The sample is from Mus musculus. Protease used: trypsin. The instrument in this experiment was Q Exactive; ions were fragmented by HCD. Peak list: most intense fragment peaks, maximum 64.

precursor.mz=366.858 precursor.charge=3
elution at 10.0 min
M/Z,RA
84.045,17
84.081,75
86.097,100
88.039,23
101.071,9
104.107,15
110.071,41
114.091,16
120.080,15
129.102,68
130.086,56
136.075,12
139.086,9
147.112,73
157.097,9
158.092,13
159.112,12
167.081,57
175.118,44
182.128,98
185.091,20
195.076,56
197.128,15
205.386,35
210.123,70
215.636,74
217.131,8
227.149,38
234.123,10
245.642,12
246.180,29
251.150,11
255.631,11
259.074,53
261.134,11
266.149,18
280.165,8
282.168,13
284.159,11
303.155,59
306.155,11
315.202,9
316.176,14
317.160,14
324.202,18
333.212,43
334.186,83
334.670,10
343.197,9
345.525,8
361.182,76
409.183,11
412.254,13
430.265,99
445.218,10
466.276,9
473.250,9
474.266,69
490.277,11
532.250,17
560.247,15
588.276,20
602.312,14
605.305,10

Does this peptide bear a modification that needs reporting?
Yes. Modification(s): oxidation on M1.

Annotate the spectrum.
ion	m/z
imm. K-NH3	84.08
imm. L/I	86.10
imm. D	88.04
imm. H	110.07
y1-H2O	129.10
y1-NH3	130.09
y1	147.11
b2-CH4SO	197.13
y4(2+)	215.64
y2	246.18
int PSV-H2O	266.15
int PSV	284.16
y3-H2O	315.20
y3	333.21
b3-CH4SO	334.19
parent-CH4SO(3+)	345.53
parent-NH3(3+)	361.18
int HVGD	409.18
y4-H2O	412.25
y4	430.27
b5-CH4SO	490.28
y6	602.31
b6-CH4SO	605.31

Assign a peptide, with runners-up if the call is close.
- M(+15.99)LHVGDPSVK	confident

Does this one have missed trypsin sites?
Zero missed sites.

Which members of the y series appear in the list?
y1, y2, y3, y4 and y6.

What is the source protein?
Plakophilin-2 (Pkp2, Q9CQ73), residues 651 to 660.

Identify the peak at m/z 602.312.
The peak at m/z 602.312 comes from y6, that is, the last 6 residues (GDPSVK), charge 1+.